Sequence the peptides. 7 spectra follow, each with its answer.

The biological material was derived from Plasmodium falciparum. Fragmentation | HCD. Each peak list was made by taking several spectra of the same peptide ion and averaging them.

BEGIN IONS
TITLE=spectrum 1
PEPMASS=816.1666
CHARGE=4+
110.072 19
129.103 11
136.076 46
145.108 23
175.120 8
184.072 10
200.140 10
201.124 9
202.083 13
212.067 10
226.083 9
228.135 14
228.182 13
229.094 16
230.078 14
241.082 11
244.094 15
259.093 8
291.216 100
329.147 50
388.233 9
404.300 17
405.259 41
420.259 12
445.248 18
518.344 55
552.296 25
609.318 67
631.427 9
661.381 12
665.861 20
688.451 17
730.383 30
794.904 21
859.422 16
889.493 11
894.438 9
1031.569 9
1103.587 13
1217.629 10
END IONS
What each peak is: 291.22: y1; 405.26: y2; 518.34: y3; 631.43: y4; 688.45: y5; 1031.57: y8; 661.38: b3; 889.49: b5; 445.25: b5++; 1103.59: b7; 552.30: b7++; 1217.63: b8; 609.32: b8++; 665.86: b9++; 730.38: b10++; 794.90: b11++; 859.42: b12++; 388.23: y2-NH3; 184.07: SN-H2O internal; 200.14: NI-CO internal; 202.08: SN internal; 228.14: NI internal; 229.09: NN internal; 230.08: DN internal; 241.08: EE-H2O internal; 244.09: QD internal; 259.09: EE internal; 329.15: VDN internal; 145.11: intact tag
Assignment: (itraq4)-EK(itraq4)DLDVDNIEEESNIAQDNNGILNK(itraq4), firm
PTMs: an iTRAQ 4-plex tag on the N-terminus, an iTRAQ 4-plex tag on K2 and an iTRAQ 4-plex tag on K25
Order not fixed by the main ion series: E1-D3, L4-D5, V6-D7, S13-Q17, D18-N20

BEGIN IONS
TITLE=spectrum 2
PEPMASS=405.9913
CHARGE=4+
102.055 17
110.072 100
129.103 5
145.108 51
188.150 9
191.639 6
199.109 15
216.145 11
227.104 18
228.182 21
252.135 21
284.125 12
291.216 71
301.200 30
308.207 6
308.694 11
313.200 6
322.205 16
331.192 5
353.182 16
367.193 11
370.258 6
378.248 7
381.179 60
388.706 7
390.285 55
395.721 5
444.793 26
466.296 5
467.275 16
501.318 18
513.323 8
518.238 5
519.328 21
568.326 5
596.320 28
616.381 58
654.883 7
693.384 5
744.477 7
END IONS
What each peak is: 291.22: y1; 390.29: y2; 519.33: y3; 616.38: y4; 308.69: y4++; 444.79: y5++; 513.32: y6++; 654.88: y9++; 216.15: b1; 313.20: b2; 467.28: b4; 596.32: b5; 367.19: b6++; 501.32: y3-H2O; 188.15: a1; 568.33: a5; 199.11: PE-CO internal; 227.10: PE internal; 252.14: PPG internal; 284.13: PGE internal; 370.26: K(itraq4)P internal; 381.18: PPGE internal; 518.24: PPGEH internal; 693.38: PGEHK(itraq4) internal; 102.06: imm(E); 110.07: imm(H); 145.11: intact tag
Assignment: (itraq4)-APPGEHK(itraq4)PEVK(itraq4), firm
PTMs: an iTRAQ 4-plex tag on the N-terminus, an iTRAQ 4-plex tag on K7 and an iTRAQ 4-plex tag on K11
Order not fixed by the main ion series: P3-G4

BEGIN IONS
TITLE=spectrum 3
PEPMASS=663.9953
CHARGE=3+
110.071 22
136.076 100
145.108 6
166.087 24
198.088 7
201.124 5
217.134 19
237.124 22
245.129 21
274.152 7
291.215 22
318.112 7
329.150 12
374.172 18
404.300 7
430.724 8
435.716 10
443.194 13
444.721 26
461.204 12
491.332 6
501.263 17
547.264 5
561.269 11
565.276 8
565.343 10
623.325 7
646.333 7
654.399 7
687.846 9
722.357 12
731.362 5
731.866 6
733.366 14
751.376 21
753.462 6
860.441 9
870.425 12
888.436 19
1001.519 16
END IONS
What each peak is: 166.09: y1; 329.15: y2; 274.15: b1; 565.28: b4; 751.38: b6; 888.44: b7; 444.72: b7++; 1001.52: b8; 501.26: b8++; 623.33: b10++; 687.85: b11++; 731.36: b12++; 547.26: b4-H2O; 646.33: b5-H2O; 733.37: b6-H2O; 870.43: b7-H2O; 435.72: b7-H2O++; 722.36: b12-H2O++; 860.44: a7; 201.12: VT internal; 217.13: PF-CO internal; 245.13: PF internal; 374.17: PFE internal; 461.20: PFES internal; 110.07: imm(H); 136.08: imm(Y); 145.11: intact tag; 731.87: b12++ 13C
Assignment: (itraq4)-EFGSVSHLPFESVTYF, firm
PTMs: an iTRAQ 4-plex tag on the N-terminus
Order not fixed by the main ion series: F2-S4, V5-S6, P9-F10, V13-T14

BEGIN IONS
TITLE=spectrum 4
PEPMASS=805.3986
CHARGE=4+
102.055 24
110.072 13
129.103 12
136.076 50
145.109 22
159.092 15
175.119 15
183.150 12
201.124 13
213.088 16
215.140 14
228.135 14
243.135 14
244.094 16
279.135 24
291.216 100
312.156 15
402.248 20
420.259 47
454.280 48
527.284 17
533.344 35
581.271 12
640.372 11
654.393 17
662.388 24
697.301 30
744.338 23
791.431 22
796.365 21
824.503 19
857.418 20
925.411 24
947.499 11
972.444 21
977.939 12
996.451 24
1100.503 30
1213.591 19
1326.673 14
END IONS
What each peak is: 291.22: y1; 454.28: y2; 654.39: y4; 824.50: y6; 697.30: b4; 796.37: b5; 925.41: b6; 996.45: b7; 312.16: PDV internal; 102.06: imm(E); 136.08: imm(Y); 145.11: intact tag
Assignment: (itraq4)-EYMEVEALNPDVIEDNM(ox)LEGLTVYK(itraq4), good
PTMs: an iTRAQ 4-plex tag on the N-terminus, oxidation on M17 and an iTRAQ 4-plex tag on K25
Order not fixed by the main ion series: E1-E4, L8-E19, G20-L21, T22-V23

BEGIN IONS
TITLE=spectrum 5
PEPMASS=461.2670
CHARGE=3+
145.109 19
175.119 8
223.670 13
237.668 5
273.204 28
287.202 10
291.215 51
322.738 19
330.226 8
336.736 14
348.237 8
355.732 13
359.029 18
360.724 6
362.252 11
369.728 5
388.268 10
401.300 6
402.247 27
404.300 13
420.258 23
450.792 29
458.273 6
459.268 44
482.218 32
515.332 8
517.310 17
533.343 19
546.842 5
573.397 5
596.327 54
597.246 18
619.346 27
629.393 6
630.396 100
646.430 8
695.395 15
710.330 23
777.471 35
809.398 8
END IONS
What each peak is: 175.12: y1; 482.22: y3; 597.25: y4; 710.33: y5; 809.40: y6; 237.67: b2++; 573.40: b3; 287.20: b3++; 336.74: b4++; 450.79: b6++; 145.11: intact tag
Assignment: (itraq4)-GK(itraq4)VVIDC(cam)FR, firm
PTMs: an iTRAQ 4-plex tag on the N-terminus, an iTRAQ 4-plex tag on K2 and carbamidomethylation on C7
Order not fixed by the main ion series: G1-K2, C7-F8

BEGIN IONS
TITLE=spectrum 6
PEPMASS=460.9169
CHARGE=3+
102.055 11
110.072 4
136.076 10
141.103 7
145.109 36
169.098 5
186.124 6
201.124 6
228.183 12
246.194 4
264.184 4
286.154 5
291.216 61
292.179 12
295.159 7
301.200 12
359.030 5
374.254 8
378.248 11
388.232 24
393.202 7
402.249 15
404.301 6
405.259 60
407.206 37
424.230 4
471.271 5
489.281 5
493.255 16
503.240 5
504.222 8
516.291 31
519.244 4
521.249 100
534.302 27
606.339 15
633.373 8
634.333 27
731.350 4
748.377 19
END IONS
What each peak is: 291.22: y1; 405.26: y2; 534.30: y3; 633.37: y4; 292.18: b1; 407.21: b2; 521.25: b3; 634.33: b4; 748.38: b5; 388.23: y2-NH3; 516.29: y3-H2O; 503.24: b3-H2O; 504.22: b3-NH3; 731.35: b5-NH3; 264.18: a1; 493.26: a3; 606.34: a4; 102.06: imm(E); 145.11: intact tag
Assignment: (itraq4)-FDNLNVENK(itraq4), firm
PTMs: an iTRAQ 4-plex tag on the N-terminus and an iTRAQ 4-plex tag on K9
Order not fixed by the main ion series: none

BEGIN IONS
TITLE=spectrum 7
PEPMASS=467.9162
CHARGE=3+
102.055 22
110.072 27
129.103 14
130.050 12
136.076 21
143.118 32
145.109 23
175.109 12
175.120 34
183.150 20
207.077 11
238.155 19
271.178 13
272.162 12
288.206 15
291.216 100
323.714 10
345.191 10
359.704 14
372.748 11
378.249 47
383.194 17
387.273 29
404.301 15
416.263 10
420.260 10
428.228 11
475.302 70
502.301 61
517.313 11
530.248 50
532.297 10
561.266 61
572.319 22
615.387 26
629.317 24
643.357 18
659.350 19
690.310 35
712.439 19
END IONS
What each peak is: 175.12: y1; 288.21: y2; 387.27: y3; 502.30: y4; 615.39: y5; 712.44: y6; 345.19: b2; 561.27: b4; 690.31: b5; 271.18: y2-NH3; 428.23: b3-H2O; 102.06: imm(E); 145.11: intact tag
Assignment: (itraq4)-AETDEPIDVLR, firm
PTMs: an iTRAQ 4-plex tag on the N-terminus
Order not fixed by the main ion series: A1-E2, T3-D4